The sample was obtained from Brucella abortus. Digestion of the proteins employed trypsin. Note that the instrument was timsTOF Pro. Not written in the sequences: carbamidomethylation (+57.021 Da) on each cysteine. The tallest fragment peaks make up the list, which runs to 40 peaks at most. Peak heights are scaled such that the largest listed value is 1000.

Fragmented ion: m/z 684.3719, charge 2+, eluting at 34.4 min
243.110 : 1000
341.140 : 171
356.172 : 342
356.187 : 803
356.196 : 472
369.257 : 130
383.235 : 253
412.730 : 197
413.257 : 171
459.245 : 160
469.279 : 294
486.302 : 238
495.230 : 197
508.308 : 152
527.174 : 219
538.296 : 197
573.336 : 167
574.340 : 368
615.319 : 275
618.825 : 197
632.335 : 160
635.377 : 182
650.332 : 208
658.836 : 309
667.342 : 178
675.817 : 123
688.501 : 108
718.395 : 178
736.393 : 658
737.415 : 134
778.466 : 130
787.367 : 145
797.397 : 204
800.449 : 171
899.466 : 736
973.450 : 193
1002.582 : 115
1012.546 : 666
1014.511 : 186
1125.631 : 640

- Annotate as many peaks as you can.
  243.110 b2+; 356.196 b3+; 469.279 b4+; 573.336 y5+; 615.319 b5-NH3+; 618.825 y10-NH3++; 632.335 b5+; 718.395 y6-H2O+; 736.393 y6+; 899.466 y7+; 1012.546 y8+; 1125.631 y9+

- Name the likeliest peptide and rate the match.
  NQLIYYPTVTR
Conf.: very strong
Next best: none found

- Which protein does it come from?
  ferredoxin--NADP(+) reductase (fpr, Q57F28), residues 173 to 183.

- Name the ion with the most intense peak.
  m/z 243.110 is assigned as b2+, that is, the first 2 residues (NQ), charge 1+.

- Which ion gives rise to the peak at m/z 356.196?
  The m/z 356.196 peak is b3+, meaning the first 3 residues (NQL), charge 1+.

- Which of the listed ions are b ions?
  b2, b3, b4 and b5.